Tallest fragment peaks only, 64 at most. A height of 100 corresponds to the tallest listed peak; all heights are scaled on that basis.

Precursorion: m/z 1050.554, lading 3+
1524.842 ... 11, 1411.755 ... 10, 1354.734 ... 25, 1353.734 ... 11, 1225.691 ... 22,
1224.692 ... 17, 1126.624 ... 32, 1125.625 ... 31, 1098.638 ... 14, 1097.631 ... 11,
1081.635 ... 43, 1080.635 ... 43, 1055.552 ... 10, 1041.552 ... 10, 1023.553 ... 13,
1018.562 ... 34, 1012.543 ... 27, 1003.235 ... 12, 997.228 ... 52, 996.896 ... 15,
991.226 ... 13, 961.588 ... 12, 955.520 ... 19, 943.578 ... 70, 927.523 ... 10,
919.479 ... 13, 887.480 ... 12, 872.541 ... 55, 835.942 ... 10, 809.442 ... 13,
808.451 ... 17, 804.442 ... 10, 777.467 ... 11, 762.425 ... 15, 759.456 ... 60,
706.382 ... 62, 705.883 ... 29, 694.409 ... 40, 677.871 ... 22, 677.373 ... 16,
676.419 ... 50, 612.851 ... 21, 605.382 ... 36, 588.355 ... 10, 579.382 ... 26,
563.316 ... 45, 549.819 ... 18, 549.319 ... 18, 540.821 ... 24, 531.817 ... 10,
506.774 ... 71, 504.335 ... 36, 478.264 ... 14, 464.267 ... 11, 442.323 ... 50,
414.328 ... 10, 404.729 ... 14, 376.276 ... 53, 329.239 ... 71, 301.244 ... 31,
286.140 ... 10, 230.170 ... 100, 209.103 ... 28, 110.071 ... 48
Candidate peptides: {"[TMT6plex]-VIHDNFGIVEGLM[Oxidation]TTVHAIT[Phospho]ATQK[TMT6plex]": "confident"}
Mods: a TMT 6/10/11-plex tag on the N-terminus, oxidation on M13, phosphorylation on T20 and a TMT 6/10/11-plex tag on K24
Bonds covered: 18 of 23
Stretches of unproven order: T14-H17, A18-T20
Fragment ions:
1524.842 ... 11 ?, 1411.755 ... 10 ?, 1354.734 ... 25 ?, 1353.734 ... 11 b10, 1225.691 ... 22 b9 isotope,
1224.692 ... 17 b9, 1126.624 ... 32 b8 isotope, 1125.625 ... 31 b8, 1098.638 ... 14 a8 isotope, 1097.631 ... 11 a8,
1081.635 ... 43 y8-H3PO4 isotope, 1080.635 ... 43 y8-H3PO4, 1055.552 ... 10 ?, 1041.552 ... 10 y7, 1023.553 ... 13 y7-H2O,
1018.562 ... 34 ?, 1012.543 ... 27 b7, 1003.235 ... 12 ?, 997.228 ... 52 ?, 996.896 ... 15 ?,
991.226 ... 13 ?, 961.588 ... 12 ?, 955.520 ... 19 b6, 943.578 ... 70 y7-H3PO4, 927.523 ... 10 a6,
919.479 ... 13 ?, 887.480 ... 12 ?, 872.541 ... 55 y6-H3PO4, 835.942 ... 10 b13^2+, 809.442 ... 13 ?,
808.451 ... 17 b5, 804.442 ... 10 ?, 777.467 ... 11 ?, 762.425 ... 15 b12^2+, 759.456 ... 60 y5-H3PO4,
706.382 ... 62 ?, 705.883 ... 29 b11^2+, 694.409 ... 40 b4, 677.871 ... 22 b10^2+ isotope, 677.373 ... 16 b10^2+,
676.419 ... 50 y4, 612.851 ... 21 b9^2+, 605.382 ... 36 y3, 588.355 ... 10 y3-NH3, 579.382 ... 26 b3,
563.316 ... 45 b8^2+, 549.819 ... 18 ?, 549.319 ... 18 ?, 540.821 ... 24 y8-H3PO4^2+, 531.817 ... 10 ?,
506.774 ... 71 b7^2+, 504.335 ... 36 y2, 478.264 ... 14 b6^2+, 464.267 ... 11 ?, 442.323 ... 50 b2,
414.328 ... 10 a2, 404.729 ... 14 b5^2+, 376.276 ... 53 y1, 329.239 ... 71 b1, 301.244 ... 31 a1,
286.140 ... 10 int. VEG, 230.170 ... 100 cleaved tag, 209.103 ... 28 int. HA, 110.071 ... 48 H immonium

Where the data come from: Origin (species): Mus musculus. The sample: strain: C57BL/6J; material: quadriceps muscle; extract: TiO2 phosphopeptide enrichment (acetyl-lysine flow-through); sex: male; mixed groups: young, aged, aged + Corylin, pooled reference. Proteolysis: trypsin. The mass spectrometer was Orbitrap Fusion Lumos.